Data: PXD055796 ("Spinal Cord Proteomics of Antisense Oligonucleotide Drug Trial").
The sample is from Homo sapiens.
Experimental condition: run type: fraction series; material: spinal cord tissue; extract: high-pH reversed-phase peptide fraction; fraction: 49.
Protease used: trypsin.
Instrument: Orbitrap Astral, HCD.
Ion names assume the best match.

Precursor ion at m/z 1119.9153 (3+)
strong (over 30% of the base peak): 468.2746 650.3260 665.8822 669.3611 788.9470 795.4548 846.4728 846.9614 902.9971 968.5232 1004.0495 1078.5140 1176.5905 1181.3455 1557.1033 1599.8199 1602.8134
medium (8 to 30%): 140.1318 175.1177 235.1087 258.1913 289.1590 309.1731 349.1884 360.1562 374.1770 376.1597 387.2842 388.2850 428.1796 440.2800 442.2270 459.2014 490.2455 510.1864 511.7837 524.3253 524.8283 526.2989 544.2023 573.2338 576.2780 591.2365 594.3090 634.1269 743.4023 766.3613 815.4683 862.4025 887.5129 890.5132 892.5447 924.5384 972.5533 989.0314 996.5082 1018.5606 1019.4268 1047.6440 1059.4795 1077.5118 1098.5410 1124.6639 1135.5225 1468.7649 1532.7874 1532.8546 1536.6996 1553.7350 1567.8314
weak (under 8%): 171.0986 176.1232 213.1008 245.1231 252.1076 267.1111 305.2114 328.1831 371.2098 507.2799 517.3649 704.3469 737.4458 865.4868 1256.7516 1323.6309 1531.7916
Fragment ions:
175.1177 y1+
245.1231 y4-NH3++
305.2114 intact tag
360.1562 int PFD
374.1770 y7-H2O++
428.1796 int TNPD
440.2800 a1+
468.2746 b1+
524.3253 b3++
576.2780 y5-NH3+
650.3260 y6+
788.9470 b8++
846.4728 b9++
862.4025 y8+
902.9971 b10++
968.5232 b11++
1047.6440 b3+
1059.4795 y10-H2O+
1077.5118 y10+
1323.6309 y12+
1536.6996 y14-NH3+
1553.7350 y14+
Proposed peptide: (+304.21)-YFK(+304.21)PGMPFDLMVFVTNPDGSPAYR
Assignment confidence: probable, 90%
Mods: a TMTpro tag on the N-terminus and a TMTpro tag on K3
Molecular formula: C145[13C]14H235N31[15N]4O40S2
Mass error: +0.5 ppm
Intensity explained: 31%
Bonds covered: 11 of 23
Neutral mass: 3356.724 Da
Stretches of unproven order: F2-K3, P4-F8, F13-V14, T15-N16, P17-D18, G19-Y23